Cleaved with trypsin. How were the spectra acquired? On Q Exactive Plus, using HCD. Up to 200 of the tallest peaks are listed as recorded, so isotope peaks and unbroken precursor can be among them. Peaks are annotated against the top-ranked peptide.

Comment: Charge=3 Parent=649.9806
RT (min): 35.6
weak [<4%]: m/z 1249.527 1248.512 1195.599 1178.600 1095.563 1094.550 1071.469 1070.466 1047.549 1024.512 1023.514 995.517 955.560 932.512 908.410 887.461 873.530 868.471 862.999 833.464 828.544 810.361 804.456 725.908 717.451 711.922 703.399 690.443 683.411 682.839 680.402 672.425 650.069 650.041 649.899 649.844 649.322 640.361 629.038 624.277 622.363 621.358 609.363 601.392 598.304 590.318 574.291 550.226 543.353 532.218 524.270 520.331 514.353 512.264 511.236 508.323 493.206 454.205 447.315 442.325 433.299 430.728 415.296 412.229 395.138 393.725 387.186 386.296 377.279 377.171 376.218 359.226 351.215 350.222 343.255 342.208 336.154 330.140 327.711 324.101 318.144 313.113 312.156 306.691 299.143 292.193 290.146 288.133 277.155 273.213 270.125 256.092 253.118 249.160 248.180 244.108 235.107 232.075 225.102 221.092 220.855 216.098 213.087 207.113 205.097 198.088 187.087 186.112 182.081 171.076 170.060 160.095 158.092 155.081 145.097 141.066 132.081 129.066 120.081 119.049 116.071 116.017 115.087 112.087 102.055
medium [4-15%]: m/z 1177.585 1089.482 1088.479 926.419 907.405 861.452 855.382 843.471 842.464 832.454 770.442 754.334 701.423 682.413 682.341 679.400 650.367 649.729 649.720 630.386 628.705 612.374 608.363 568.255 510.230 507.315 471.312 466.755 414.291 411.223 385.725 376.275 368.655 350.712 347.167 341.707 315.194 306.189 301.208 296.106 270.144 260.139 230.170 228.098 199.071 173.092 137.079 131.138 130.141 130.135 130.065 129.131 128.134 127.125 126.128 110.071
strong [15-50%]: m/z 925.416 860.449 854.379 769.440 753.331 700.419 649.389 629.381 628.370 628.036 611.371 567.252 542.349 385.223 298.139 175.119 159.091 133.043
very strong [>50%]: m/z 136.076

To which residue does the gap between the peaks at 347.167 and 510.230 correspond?
The gap amounts to 163.063; the matching residue is tyrosine (Y) at residue mass 163.063.

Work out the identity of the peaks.
y1 +R = 175.119, y2 +D = 290.146, y3 +G = 347.167, y4 +Y = 510.230, y5 +G = 567.252, y6 +W = 753.331, y6++ = 377.171, y7 +T = 854.379, y8 +A = 925.416, y9 +Y = 1088.479, y10 +C(cam) = 1248.512, b1 +(tmt)-A = 301.208, b2 +I = 414.291, b3 +G = 471.312, b4 +A = 542.349, b5 +S = 629.381, b6 +A = 700.419, b7 +C(cam) = 860.449, b8 +Y = 1023.514, b9 +A = 1094.550, b10 +T = 1195.599, y1-NH3 = 158.092, y3-NH3 = 330.140, y4-NH3 = 493.206, y5-NH3 = 550.226, y6-NH3++ = 368.655, y8-H2O = 907.405, y8-H2O++ = 454.205, y9-H2O = 1070.466, b5-H2O = 611.371, b6-H2O = 682.413, b10-H2O = 1177.585, a1 = 273.213, a2 = 386.296, a4 = 514.353, a6 = 672.425, a7 = 832.454, a8 = 995.517, internal GA = 129.066, internal AT-CO = 145.097, internal AT-H2O = 155.081, internal AT = 173.092, internal GAS-H2O = 198.088, internal YA-CO = 207.113, internal GAS = 216.098, internal GY = 221.092, internal AC(cam) = 232.075, internal YA = 235.107, internal WG = 244.108, internal TW-CO = 260.139, internal TW-H2O = 270.125, internal TW = 288.133, internal C(cam)Y-CO = 296.106, internal YAT-H2O = 318.144, internal C(cam)Y = 324.101, internal YAT = 336.154, internal AC(cam)Y = 395.138, imm(R-NH3) = 112.087, imm(C(cam)) = 133.043, imm(Y) = 136.076, imm(W) = 159.091, intact tag = 230.170, reporter = 126.128, reporter = 127.125, reporter = 128.134, reporter = 129.131, reporter = 130.135, reporter = 130.141, reporter = 131.138, imm(Y) M+1 = 137.079, imm(W) M+1 = 160.095, b2 M+1 = 415.296, y4 M+1 = 511.236, b4 M+1 = 543.353, y5 M+1 = 568.255, b5-H2O M+1 = 612.374, b5 M+1 = 630.386, b6-H2O M+1 = 683.411, b6 M+1 = 701.423, y6 M+1 = 754.334, a7 M+1 = 833.464, y7 M+1 = 855.382, b7 M+1 = 861.452, y8-H2O M+1 = 908.410, y8 M+1 = 926.419, b8 M+1 = 1024.512, y9-H2O M+1 = 1071.469, y9 M+1 = 1089.482, b9 M+1 = 1095.563

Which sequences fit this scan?
- (tmt)-AIGASAC(cam)YATWGYGDR | 99%

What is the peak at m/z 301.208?
The peak at m/z 301.208 is the ion b1, which here means the first residue (A), charge 1+.

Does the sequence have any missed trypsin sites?
Count: 0.

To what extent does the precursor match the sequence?
The m/z should be 649.9789 in theory, so the error is +2.7 ppm.

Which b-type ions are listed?
b1, b2, b3, b4, b5, b6, b7, b8, b9 and b10.